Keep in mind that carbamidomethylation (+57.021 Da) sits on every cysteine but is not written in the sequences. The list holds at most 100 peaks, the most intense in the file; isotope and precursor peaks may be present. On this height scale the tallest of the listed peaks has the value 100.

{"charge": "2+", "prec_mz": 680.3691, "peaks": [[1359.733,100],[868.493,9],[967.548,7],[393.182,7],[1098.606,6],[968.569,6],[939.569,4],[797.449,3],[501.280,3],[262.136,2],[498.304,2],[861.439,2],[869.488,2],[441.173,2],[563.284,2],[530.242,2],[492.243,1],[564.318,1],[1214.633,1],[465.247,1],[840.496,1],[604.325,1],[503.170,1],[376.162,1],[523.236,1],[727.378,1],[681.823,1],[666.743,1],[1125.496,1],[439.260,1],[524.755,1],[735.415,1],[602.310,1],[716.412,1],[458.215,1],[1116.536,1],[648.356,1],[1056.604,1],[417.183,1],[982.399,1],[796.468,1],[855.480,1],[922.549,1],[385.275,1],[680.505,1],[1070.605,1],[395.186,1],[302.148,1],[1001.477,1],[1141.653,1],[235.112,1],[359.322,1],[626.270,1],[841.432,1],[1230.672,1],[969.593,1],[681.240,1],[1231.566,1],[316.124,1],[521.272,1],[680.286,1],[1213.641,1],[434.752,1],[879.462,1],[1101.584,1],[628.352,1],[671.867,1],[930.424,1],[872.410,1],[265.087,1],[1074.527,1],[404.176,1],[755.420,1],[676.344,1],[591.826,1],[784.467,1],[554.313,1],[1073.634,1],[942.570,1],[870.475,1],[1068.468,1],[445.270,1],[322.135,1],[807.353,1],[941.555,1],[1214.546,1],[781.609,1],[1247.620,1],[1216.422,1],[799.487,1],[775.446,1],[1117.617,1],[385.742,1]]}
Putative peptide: LIRDEGLAVMDK (prob. 0.90)
Elemental formula: C58H102N16O19S | Bond coverage: 6 of 11 | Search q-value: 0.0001 | Protein match: Aspartyl/asparaginyl beta-hydroxylase (ASPH, Q12797) | Location: 596-607 | Organism: Homo sapiens | Residues the ladder does not order: L1-D4, E5-L7
Fragment assignments: y2 (262.136), y3 (393.182), b8++ (434.752), y4 (492.243), b4 (498.304), y5 (563.284), b7 (797.449), a8 (840.496), b8 (868.493), b9 (967.548), a10 (1070.605), b10 (1098.606), y10-NH3 (1116.536), b11 (1213.641), p (1359.733)

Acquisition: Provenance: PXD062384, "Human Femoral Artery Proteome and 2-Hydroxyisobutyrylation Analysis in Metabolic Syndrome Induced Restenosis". Taxonomy: Homo sapiens. The study examines how metabolic syndrome relates to restenosis after stenting in peripheral arterial disease, profiling the proteome and lysine 2-hydroxyisobutyrylation (Khib) in human femoral artery tissue. Whole-proteome and Khib-modified peptide analyses were performed on restenotic vessels from patients with and without metabolic syndrome. Digest: trypsin. Tandem mass spectra were obtained on timsTOF Pro. Multiply charged fragments may be listed at their singly charged m/z, since the data were charge-deconvoluted.